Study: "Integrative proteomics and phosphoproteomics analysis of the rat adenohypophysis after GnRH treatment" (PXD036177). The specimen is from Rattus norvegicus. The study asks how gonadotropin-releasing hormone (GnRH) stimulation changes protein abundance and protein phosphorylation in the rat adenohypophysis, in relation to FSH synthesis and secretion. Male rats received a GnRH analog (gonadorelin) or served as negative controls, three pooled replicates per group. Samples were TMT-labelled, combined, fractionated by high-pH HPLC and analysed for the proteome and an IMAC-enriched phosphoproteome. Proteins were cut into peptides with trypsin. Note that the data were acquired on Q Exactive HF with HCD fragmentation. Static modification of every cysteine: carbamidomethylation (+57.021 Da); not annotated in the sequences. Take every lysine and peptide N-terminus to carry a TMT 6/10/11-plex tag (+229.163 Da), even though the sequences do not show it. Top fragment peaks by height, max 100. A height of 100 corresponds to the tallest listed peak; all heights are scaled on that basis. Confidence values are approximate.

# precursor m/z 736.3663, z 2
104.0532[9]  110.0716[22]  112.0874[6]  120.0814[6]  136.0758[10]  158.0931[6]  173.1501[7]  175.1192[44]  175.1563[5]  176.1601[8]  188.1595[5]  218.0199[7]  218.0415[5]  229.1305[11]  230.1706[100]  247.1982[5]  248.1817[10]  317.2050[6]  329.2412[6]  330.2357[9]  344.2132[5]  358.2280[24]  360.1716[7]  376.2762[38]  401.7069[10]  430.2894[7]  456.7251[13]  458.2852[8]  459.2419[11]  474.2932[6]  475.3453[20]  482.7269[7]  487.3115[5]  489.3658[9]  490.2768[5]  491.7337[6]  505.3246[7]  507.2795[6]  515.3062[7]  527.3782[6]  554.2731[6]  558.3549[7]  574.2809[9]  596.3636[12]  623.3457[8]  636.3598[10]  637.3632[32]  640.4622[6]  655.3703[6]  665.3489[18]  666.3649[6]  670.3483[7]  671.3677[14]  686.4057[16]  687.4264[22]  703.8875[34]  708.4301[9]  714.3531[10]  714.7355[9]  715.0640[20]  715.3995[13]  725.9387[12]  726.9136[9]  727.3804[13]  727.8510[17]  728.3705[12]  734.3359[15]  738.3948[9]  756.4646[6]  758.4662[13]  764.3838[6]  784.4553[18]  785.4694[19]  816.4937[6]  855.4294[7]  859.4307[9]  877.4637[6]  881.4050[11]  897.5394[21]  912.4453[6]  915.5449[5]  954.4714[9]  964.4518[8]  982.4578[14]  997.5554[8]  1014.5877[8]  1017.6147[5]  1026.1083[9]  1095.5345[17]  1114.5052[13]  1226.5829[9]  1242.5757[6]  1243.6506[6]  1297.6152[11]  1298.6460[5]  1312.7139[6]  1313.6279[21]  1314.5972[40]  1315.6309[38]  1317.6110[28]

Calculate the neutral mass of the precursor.
By the relation M = (m/z − 1.00728) × 2, M is 1470.718 Da.

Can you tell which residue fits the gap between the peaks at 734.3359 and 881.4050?
The separation is 147.0691, consistent with phenylalanine (F) at residue mass 147.0684.

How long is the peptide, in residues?
A total of 10 residues.

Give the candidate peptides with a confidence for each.
QCSEFTLMAR (prob. 0.99)

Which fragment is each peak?
104.05 immonium M | 112.09 immonium R-17 | 120.08 immonium F | 158.09 y1-17 | 175.12 y1 | 229.13 y2-17 | 230.17 cleaved tag | 330.24 a1 | 358.23 b1 | 360.17 y3-17 | 490.28 y4 | 727.85 precursor-17^2 | 734.34 b4 | 738.39 y6 | 881.41 b5 | 954.47 y8 | 964.45 b6-18 | 982.46 b6 | 1095.53 b7 | 1114.51 y9 | 1226.58 b8 | 1297.62 b9